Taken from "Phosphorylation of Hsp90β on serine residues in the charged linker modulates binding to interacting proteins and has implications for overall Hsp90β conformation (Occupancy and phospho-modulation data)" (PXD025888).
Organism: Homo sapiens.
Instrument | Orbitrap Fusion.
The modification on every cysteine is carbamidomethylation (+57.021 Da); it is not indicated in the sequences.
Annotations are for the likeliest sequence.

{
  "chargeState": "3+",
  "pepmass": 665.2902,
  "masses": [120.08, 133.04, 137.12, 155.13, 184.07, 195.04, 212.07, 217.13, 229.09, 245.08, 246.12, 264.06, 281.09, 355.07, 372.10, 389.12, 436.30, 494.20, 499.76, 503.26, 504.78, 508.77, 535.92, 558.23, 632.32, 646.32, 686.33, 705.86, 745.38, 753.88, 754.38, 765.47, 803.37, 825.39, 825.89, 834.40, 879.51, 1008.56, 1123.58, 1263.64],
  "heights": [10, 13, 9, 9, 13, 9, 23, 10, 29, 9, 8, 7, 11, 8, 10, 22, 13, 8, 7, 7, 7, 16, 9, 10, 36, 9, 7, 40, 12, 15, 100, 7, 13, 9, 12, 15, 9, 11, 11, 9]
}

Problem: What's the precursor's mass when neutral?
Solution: In daltons, 1992.849, from (m/z − 1.00728) × 3.

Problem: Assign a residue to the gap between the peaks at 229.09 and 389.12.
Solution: The distance between the peaks is 160.03, which fits the residue mass of cysteine (C) with carbamidomethylation, 160.03.

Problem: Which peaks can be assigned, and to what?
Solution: 155.13 = y1+; 436.30 = y4+; 765.47 = y6+; 879.51 = y7+; 1008.56 = y8+; 504.78 = y8++; 1123.58 = y9+; 803.37 = y13++; 535.92 = y13+++; 229.09 = b2+; 389.12 = b3+; 137.12 = y1-H2O+; 1263.64 = y11-H3PO4+; 632.32 = y11-H3PO4++; 705.86 = y12-H3PO4++; 754.38 = y13-H3PO4++; 834.40 = y14-H3PO4++; 212.07 = b2-NH3+; 372.10 = b3-NH3+; 245.08 = DE internal; 120.08 = imm. F; 133.04 = imm. C(cam)

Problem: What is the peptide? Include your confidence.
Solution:
- NNCPFS[Phospho]ADENYR[Label:13C(6)15N(4)]PLAK[Label:13C(6)15N(2)] (near certain)